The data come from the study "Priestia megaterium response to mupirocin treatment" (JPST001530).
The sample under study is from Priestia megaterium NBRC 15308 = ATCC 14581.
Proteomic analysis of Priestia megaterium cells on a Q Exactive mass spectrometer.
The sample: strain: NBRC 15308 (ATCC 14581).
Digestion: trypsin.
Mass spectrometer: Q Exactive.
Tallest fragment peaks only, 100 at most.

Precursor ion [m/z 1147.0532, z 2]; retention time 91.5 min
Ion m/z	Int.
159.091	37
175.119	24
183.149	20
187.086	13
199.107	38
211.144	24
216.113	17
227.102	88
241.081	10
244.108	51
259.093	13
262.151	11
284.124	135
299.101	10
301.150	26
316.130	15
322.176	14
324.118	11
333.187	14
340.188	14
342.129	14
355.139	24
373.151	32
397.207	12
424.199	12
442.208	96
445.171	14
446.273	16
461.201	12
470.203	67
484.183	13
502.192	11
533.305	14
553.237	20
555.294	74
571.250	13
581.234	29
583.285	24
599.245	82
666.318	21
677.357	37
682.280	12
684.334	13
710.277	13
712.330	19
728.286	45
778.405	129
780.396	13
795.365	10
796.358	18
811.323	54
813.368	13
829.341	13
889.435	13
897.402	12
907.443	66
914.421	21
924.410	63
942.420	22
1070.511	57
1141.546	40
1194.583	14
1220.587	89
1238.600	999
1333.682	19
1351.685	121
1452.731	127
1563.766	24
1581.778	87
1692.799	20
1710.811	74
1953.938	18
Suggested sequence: LPEGWEETLPAYETGSSLASR (confidence 99%)
Mods: none | Calculated mass: 2292.0910 Da | Error: +0.4 ppm | Matched intensity: 87% | Bond coverage: 18 of 20 | Protein: Transketolase (tkt, A0A0B6ALW7) | Residues the ladder does not order: L1-P2, G15-S16
Ion assignments: y1 at 175.12; y2 at 262.15; y3 at 333.19; y4 at 446.27; y5 at 533.31; y7 at 677.36; y8 at 778.41; y9 at 907.44; y10 at 1070.51; y11 at 1141.55; y12 at 1238.60; y13 at 1351.69; y14 at 1452.73; y15 at 1581.78; y16 at 1710.81; b2 at 211.14; b3 at 340.19; b4 at 397.21; b5 at 583.29; b6 at 712.33; b8 at 942.42; y9-H2O at 889.44; y12-H2O at 1220.59; y13-H2O at 1333.68; y15-H2O at 1563.77; y16-H2O at 1692.80; b3-H2O at 322.18; b8-H2O at 924.41; a2 at 183.15; a5 at 555.29; a6 at 684.33; a8 at 914.42; internal-PE-CO at 199.11; internal-GW-CO at 216.11; internal-PE at 227.10; internal-EE-H2O at 241.08; internal-GW at 244.11; internal-EE at 259.09; internal-PEG at 284.12; internal-WE at 316.13; internal-EGW-H2O at 355.14; internal-EGW at 373.15; internal-WEE at 445.17; internal-PAYE at 461.20; internal-PEGW at 470.20; internal-EGWE at 502.19; internal-PEGWE at 599.25; internal-PEGWEE at 728.29; W immonium at 159.09